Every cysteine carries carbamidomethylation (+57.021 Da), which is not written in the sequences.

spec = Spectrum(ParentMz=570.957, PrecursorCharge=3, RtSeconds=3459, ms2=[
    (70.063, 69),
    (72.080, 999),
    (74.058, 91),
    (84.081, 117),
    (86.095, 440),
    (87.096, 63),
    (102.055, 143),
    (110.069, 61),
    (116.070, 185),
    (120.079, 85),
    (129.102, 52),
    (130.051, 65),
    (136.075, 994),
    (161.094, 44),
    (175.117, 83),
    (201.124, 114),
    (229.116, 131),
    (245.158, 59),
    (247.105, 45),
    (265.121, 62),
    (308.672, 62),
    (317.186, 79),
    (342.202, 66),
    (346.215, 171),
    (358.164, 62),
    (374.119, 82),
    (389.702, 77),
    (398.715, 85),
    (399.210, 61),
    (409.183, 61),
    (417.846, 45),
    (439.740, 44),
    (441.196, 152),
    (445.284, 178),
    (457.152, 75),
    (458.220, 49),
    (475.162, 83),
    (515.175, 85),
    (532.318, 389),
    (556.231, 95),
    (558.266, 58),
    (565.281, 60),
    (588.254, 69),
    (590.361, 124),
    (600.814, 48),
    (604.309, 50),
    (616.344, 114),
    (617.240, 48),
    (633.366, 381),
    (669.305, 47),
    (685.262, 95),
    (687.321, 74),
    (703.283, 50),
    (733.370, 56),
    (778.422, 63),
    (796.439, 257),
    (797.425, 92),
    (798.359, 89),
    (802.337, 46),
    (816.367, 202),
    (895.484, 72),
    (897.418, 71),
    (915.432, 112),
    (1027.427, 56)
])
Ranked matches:
#1 IDEETVEVYTSVK[Carbamyl]R - 90%
Explained intensity: 72%
Cleavages seen: 11 of 13
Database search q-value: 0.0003
Organism: Haloferax mediterranei
Order taken from the database: I1-D2, E4-T5
Fragment matches: [(72.080, "imm V"), (74.058, "imm T"), (86.095, "imm L/I"), (102.055, "imm E"), (136.075, "imm Y"), (175.117, "y1"), (201.124, "a2"), (229.116, "b2"), (308.672, "y5-NH3++"), (317.186, "y5++"), (346.215, "y2"), (358.164, "b3"), (374.119, "int(DEE)"), (398.715, "y6++"), (439.740, "y7-NH3++"), (445.284, "y3"), (475.162, "int(DEET)"), (532.318, "y4"), (565.281, "precursor-NH3+++"), (588.254, "b5"), (604.309, "y10-NH3++"), (616.344, "y5-NH3"), (633.366, "y5"), (669.305, "b6-H2O"), (687.321, "b6"), (733.370, "y12-NH3++"), (778.422, "y6-H2O"), (796.439, "y6"), (798.359, "b7-H2O"), (816.367, "b7"), (895.484, "y7"), (897.418, "b8-H2O"), (915.432, "b8")]

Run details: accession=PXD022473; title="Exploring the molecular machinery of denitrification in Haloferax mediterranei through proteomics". Species: Haloferax mediterranei ATCC 33500. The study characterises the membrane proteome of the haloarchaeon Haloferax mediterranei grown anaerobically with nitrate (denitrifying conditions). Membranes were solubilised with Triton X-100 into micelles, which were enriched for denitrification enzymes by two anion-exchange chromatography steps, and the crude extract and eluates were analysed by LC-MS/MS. Conditions of this sample: strain: R-4 (ATCC 33500); material: membrane fraction (detergent micelles); genotype: wild type; treatment: anaerobic with 50 mM nitrate (denitrifying); time: 6 days anaerobic incubation; medium: 20% salt water with 0.5% yeast extract; extract: Triton X-100 solubilised membrane proteins; method: reversed-phase peptide LC, positive ESI QTOF, Auto MS/MS. Digest: trypsin. Fragmentation = CID.